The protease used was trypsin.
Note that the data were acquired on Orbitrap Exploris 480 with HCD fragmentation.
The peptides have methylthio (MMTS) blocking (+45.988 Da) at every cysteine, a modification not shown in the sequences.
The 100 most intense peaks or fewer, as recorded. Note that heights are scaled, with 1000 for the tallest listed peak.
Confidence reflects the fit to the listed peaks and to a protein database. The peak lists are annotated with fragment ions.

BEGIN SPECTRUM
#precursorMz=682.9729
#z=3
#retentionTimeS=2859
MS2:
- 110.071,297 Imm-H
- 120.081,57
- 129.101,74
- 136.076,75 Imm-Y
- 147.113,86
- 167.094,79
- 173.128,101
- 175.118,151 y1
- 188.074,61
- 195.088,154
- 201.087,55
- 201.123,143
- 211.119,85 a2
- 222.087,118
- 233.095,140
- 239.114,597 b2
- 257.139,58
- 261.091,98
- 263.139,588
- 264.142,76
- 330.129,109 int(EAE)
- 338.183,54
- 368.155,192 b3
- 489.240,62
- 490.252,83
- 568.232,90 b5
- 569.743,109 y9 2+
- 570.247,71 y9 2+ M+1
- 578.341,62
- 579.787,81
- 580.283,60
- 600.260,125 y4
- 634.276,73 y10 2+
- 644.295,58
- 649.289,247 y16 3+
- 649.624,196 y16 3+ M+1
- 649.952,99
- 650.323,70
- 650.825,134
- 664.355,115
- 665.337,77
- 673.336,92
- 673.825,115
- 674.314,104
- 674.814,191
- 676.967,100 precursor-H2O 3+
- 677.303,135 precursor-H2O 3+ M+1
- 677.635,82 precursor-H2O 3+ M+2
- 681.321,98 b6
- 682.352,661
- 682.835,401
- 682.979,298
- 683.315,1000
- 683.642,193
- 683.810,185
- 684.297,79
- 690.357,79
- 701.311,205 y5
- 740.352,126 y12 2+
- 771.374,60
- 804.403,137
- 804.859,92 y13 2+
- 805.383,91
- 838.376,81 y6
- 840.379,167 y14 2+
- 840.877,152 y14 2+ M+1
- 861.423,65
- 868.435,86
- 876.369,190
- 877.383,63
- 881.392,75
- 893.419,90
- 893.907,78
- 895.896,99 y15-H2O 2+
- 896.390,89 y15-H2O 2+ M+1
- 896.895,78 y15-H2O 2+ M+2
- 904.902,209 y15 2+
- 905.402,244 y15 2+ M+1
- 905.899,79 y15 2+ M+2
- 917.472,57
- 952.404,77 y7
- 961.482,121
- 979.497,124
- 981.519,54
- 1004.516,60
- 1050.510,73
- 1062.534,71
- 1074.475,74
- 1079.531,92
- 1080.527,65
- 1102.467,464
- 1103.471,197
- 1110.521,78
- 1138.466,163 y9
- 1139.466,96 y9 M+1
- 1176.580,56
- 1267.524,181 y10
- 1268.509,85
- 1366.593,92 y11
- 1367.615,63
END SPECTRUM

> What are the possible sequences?
THEAEIVEGENHTYCIR
Estimated probability: 99%
Not ruled out: none